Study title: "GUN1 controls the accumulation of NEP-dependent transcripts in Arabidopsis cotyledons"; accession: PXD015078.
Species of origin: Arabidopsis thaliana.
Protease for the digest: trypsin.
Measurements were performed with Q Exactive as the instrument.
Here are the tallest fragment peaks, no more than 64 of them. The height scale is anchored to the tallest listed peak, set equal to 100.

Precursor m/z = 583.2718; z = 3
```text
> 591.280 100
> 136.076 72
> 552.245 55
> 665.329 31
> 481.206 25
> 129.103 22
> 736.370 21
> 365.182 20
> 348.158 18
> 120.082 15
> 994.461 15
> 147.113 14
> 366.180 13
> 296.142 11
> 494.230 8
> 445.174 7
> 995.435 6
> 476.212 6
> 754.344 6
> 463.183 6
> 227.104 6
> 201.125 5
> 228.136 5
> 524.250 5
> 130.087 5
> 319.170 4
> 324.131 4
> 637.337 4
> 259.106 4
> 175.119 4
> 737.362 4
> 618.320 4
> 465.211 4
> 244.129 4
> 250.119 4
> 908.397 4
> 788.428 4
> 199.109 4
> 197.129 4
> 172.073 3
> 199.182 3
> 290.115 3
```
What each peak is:
y1	147.11
y2	365.18
y3	494.23
y4	591.28
y4^2	296.14
y5	754.34
b3	366.18
b4	481.21
b5	552.25
b6	665.33
b7	736.37
b10	994.46
y1-18	129.10
y1-17	130.09
y2-17	348.16
y3-18	476.21
a2	201.13
a5	524.25
a6	637.34
internal GN	172.07
internal PE-28	199.11
internal PE	227.10
internal SGN	259.11
internal HDA	324.13
internal PEW(diox)	445.17
imm Y	136.08
Peptide call: DLHDAIASGNYPEW(diox)K [highly likely, 90%]
Modifications: dioxidation on W14 | Elemental formula: C77H110N20O27 | Precursor mass error: +4.9 ppm | Backbone bonds with an ion: 10 of 14 | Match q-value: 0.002 | Neutral mass: 1746.794 Da